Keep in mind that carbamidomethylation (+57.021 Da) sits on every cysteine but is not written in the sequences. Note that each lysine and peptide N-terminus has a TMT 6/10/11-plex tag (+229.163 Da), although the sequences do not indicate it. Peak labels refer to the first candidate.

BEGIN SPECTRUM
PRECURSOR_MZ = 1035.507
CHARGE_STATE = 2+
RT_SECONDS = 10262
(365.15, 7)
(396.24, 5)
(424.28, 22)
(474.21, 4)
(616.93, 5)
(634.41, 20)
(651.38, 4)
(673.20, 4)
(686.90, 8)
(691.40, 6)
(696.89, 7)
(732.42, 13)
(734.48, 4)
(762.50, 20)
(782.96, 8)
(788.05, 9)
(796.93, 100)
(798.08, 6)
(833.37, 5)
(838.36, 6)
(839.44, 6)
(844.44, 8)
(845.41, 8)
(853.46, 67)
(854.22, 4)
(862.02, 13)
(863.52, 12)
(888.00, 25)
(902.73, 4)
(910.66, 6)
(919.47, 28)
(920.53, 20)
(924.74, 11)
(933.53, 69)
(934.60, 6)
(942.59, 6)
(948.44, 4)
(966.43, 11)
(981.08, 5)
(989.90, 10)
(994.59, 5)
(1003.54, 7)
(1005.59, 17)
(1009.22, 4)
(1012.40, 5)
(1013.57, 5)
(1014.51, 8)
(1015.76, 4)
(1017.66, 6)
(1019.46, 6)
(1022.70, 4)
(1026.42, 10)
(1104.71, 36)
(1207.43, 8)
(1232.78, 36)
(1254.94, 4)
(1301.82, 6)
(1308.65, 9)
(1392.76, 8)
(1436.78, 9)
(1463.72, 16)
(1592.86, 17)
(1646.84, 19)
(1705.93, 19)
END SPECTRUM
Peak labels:
m/z 365.15: y2
m/z 838.36: y6
m/z 966.43: y7
m/z 1207.43: y10
m/z 1308.65: y11
m/z 1436.78: y13
m/z 1646.84: y15
m/z 424.28: b2
m/z 634.41: b4
m/z 691.40: b5
m/z 762.50: b6
m/z 863.52: b7
m/z 1104.71: b10
m/z 1232.78: b11
m/z 616.93: b11 2+
m/z 1392.76: b12
m/z 696.89: b12 2+
m/z 1463.72: b13
m/z 732.42: b13 2+
m/z 1592.86: b14
m/z 796.93: b14 2+
m/z 1705.93: b15
m/z 853.46: b15 2+
m/z 933.53: b16 2+
m/z 948.44: y7-H2O
m/z 1019.46: y8-H2O
m/z 1015.76: b9-H2O
m/z 788.05: b14-H2O 2+
m/z 396.24: a2
m/z 734.48: a6
m/z 1026.42: prec-H2O 2+
Leading candidate: GHPLGATGLAQCAELCW (very strong)
Chemical formula: C87[13C]4H141N24[15N]O26S2
Theoretical neutral mass: 2069.0026 Da
Intensity explained: 68%

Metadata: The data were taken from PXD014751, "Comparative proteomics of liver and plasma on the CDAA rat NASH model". Organism(s): Rattus norvegicus. Recorded for this sample: strain: Han Wistar (RjHan:WI); time: 12 weeks on diet; diet: CDAA and CSAA animals mixed in one TMT plex. The enzyme used for digestion was trypsin. Note that the data were acquired on Orbitrap Fusion Lumos with CID fragmentation. Expect fragment mass errors of up to 0.5 m/z.